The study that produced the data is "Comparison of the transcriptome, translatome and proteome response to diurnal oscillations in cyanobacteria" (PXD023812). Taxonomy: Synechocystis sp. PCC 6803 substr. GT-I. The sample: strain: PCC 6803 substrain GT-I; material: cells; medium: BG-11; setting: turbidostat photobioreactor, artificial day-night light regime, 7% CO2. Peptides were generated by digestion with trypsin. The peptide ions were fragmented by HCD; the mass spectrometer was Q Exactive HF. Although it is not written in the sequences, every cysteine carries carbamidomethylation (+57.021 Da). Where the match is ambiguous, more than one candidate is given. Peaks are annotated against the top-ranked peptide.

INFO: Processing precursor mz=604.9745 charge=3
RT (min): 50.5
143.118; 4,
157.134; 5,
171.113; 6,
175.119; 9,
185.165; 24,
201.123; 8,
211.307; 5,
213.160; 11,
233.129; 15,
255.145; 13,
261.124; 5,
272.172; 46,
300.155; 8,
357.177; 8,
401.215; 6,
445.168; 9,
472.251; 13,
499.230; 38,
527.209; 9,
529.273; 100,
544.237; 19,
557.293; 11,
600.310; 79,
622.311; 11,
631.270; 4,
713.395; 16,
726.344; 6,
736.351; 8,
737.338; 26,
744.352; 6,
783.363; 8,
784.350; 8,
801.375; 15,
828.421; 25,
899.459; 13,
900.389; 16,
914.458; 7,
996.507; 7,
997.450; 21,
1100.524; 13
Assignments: 175.12 = y1+ +R, 272.17 = y2+ +P, 401.22 = y3+ +E, 472.25 = y4+ +A, 529.27 = y5+ +G, 600.31 = y6+ +A, 713.40 = y7+ +L, 828.42 = y8+ +D, 899.46 = y9+ +A, 445.17 = b4+, 544.24 = b5+ +V, 631.27 = b6+ +S, 744.35 = b7+ +L, 801.38 = b8+ +G, 914.46 = b9+ +L, 1100.52 = b11+ +AD, 255.15 = y2-NH3+, 527.21 = b5-NH3+, 726.34 = b7-H2O+, 783.36 = b8-H2O+, 784.35 = b8-NH3+, 143.12 = LG-CO internal, 171.11 = LG internal, 201.12 = SL internal, 300.16 = LAD internal, 357.18 = GLAD internal
Possible peptides:
  TN(+0.98)NNVSLGLADLAGAEPR, 50%
  TNN(+0.98)NVSLGLADLAGAEPR, 35%
  TNNN(+0.98)VSLGLADLAGAEPR, 10%
Source protein: Photosystem II extrinsic protein V (psbV, Q55013) | Protein's organism: Synechocystis sp. | Measured neutral mass: 1811.902 Da